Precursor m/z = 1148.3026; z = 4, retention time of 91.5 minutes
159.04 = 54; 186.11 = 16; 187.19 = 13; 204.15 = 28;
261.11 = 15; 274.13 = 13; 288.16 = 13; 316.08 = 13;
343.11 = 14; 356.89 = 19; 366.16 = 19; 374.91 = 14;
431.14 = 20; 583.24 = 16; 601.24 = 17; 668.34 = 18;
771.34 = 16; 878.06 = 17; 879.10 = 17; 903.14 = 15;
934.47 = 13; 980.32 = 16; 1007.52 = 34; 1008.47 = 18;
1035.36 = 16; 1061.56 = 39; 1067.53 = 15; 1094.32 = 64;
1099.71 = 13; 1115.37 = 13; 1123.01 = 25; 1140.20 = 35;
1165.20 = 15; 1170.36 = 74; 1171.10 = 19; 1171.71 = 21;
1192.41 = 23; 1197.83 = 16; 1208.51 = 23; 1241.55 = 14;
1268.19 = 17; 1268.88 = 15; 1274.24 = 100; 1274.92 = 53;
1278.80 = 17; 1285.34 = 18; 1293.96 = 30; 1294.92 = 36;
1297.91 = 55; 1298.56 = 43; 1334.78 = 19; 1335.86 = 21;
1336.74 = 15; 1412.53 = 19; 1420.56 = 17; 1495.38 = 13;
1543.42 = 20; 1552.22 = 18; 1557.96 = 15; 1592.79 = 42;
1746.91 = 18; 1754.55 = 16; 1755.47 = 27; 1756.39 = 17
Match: GLWEDVAPTLPDGHFDGILYDTYPLSEETWHTHQFNFIK selected as M+1, 65%; or GLWEDVAPTLPDGHFDGILYDTYPLSEETWHTHQ[Deamidated]FNFIK, 20%
The extra dalton could be deamidation or an isotope peak.
Protein: Guanidinoacetate N-methyltransferase (GAMT, Q14353)
Measured neutral mass: 4589.181 Da (M+1 peak)
Labelled peaks under the best match: 159.04 Imm-W | 204.15 y3++ | 583.24 b5-H2O | 601.24 b5 | 668.34 y5 | 771.34 b7 | 1007.52 y16++ | 1170.36 y29+++ | 1171.71 y9 | 1241.55 y31+++ | 1278.80 y20++ | 1294.92 b12 | 1420.56 y23++ | 1754.55 y29++

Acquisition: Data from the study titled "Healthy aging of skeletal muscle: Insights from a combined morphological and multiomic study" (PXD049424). Sample: Homo sapiens. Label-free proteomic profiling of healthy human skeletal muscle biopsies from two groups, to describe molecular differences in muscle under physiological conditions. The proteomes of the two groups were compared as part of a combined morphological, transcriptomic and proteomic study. Conditions of this sample: material: skeletal muscle biopsy; clinical group: healthy (no neuromuscular disorder); extract: whole tissue protein lysate, tryptic digest. Proteins were digested with trypsin. The instrument was Orbitrap Fusion Lumos, and the fragmentation method was HCD. Fragments were measured at unit resolution, so match them within 0.5 m/z.